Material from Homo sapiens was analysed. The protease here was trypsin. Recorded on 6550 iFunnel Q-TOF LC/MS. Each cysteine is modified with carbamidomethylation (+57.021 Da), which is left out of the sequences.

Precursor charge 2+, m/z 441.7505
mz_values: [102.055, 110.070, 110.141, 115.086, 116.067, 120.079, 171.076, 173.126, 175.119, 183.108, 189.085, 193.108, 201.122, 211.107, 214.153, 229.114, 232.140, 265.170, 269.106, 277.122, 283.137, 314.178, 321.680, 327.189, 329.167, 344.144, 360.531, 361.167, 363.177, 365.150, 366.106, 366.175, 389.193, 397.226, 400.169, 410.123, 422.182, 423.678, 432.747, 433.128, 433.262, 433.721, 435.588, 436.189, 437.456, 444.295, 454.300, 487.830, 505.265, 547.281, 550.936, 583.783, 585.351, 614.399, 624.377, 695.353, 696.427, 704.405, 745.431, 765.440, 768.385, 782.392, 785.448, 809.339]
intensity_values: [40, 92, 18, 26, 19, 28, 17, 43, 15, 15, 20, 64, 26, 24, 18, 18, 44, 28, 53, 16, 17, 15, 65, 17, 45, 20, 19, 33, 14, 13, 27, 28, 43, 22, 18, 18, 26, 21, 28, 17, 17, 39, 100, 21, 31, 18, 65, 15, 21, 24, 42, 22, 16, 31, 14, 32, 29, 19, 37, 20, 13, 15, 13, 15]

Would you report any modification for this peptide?
No, none to report.

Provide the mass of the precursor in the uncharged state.
That works out to 881.486 Da: (m/z − 1.00728) × 2.

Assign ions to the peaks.
y1 +R at 175.119, y2 +G at 232.140, y4 +LV at 444.295, y6 +GL at 614.399, y7 +M at 745.431, b2 +HM at 269.106, y3-NH3 at 314.178, b4-H2O++ at 211.107, p-H2O++ at 432.747, imm. H at 110.070

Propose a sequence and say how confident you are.
HMGLLVGR
Chance of being right: 99%